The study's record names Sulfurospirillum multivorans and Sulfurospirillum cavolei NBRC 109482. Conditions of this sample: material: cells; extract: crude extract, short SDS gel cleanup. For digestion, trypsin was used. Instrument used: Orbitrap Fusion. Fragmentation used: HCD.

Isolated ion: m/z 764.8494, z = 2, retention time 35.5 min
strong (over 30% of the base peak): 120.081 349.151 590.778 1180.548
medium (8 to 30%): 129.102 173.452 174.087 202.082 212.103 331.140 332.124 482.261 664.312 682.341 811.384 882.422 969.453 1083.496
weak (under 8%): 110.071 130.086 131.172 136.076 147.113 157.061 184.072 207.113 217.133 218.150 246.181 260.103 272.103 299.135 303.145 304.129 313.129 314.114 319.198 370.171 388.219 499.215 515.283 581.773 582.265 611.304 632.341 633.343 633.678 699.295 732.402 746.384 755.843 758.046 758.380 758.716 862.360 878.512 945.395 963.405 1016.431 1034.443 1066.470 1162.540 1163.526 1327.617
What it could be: {"NSFPNSAEAEYTAK": "very strong"}
PTMs: none
Molecular formula: C66H97N17O25
Monoisotopic mass: 1527.6842 Da
Precursor error: +0.1 ppm
Matched intensity: 82%
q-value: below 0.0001
Species: Sulfurospirillum multivorans
Order not shown by the fragments: N1-S2
Fragment matches: y(11) (1180.548), imm F (120.081), y(11)++ (590.778), b(3) (349.151), b(2) (202.082), b(3)-H2O (331.140), y(9) (969.453), y(10) (1083.496), y(7) (811.384), y(1)-H2O (129.102), y(6) (682.341), y(12)++ (664.312), y(8) (882.422), internal-PN (212.103), b(3)-NH3 (332.124), a(2) (174.087), y(4) (482.261), y(1) (147.113), internal-PNS (299.135), y(11)-NH3++ (582.265), y(11)-H2O++ (581.773), y(5) (611.304), y(11)-H2O (1162.540), b(2)-H2O (184.072), y(2) (218.150), y(3) (319.198), y(11)-NH3 (1163.526), internal-PNSAE (499.215), y(12) (1327.617), y(1)-NH3 (130.086), precursor-H2O++ (755.843), y(10)-NH3 (1066.470), imm Y (136.076), internal-PNSA (370.171)